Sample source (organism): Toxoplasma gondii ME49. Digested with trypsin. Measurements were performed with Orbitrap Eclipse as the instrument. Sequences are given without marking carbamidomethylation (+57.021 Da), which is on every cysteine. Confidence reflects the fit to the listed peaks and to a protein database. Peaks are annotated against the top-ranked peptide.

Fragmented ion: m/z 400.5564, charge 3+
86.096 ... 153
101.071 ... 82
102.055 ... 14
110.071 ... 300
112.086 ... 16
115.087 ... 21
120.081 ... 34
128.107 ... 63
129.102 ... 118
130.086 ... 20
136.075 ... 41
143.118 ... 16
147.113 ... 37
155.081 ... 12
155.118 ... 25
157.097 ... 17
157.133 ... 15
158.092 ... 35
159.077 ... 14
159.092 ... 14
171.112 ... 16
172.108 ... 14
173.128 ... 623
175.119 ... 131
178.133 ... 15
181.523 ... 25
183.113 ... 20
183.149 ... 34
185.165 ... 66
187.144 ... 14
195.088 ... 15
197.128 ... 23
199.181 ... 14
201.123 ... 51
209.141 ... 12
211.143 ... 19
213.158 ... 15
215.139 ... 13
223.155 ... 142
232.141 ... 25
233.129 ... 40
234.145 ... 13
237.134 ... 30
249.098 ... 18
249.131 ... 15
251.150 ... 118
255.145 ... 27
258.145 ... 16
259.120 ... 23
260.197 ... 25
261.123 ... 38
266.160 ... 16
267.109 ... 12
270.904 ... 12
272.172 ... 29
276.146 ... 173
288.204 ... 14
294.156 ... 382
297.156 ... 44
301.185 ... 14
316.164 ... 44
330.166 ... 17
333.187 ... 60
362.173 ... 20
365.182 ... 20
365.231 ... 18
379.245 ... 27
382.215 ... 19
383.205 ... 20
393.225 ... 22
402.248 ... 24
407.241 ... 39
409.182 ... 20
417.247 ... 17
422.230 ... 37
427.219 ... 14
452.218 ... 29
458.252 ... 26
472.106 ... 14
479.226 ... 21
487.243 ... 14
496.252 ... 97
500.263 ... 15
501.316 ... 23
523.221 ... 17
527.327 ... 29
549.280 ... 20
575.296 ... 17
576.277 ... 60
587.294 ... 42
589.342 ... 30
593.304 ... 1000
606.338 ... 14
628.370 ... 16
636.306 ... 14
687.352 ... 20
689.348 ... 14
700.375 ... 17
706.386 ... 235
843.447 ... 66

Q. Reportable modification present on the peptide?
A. No, none to report.

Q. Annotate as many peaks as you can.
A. 175.12 = y_1 +R | 232.14 = y_2 +G | 333.19 = y_3 +T | 496.25 = y_4 +Y | 593.30 = y_5 +P | 297.16 = y_5++ | 706.39 = y_6 +L | 843.45 = y_7 +H | 422.23 = y_7++ | 201.12 = b_2 +TV | 258.15 = b_3 +G | 158.09 = y_1-NH3 | 316.16 = y_3-NH3 | 479.23 = y_4-NH3 | 575.30 = y_5-H2O | 576.28 = y_5-NH3 | 183.11 = b_2-H2O | 589.34 = b_6-H2O | 173.13 = a_2 | 129.10 = int. VG-CO | 157.10 = int. VG | 159.08 = int. TG | 183.15 = int. LP-CO | 209.14 = int. VH-CO | 211.14 = int. LP | 223.16 = int. HL-CO | 233.13 = int. PY-CO | 237.13 = int. VH | 251.15 = int. HL | 261.12 = int. PY | 294.16 = int. GVH | 362.17 = int. PYT | 393.23 = int. VGVH | 407.24 = int. GVHL | 86.10 = immonium L/I | 110.07 = immonium H | 112.09 = immonium R-NH3 | 136.08 = immonium Y

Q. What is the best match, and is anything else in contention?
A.
  TVGVHLPYTGR	secure, 99%

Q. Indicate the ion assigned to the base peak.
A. The peak at m/z 593.304 comes from y_5, that is, the last 5 residues (PYTGR), charge 1+.

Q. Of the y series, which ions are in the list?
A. y1, y2, y3, y4, y5, y6 and y7.

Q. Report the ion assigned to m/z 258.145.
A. m/z 258.145, ion b_3, the first 3 residues (TVG), charge 1+.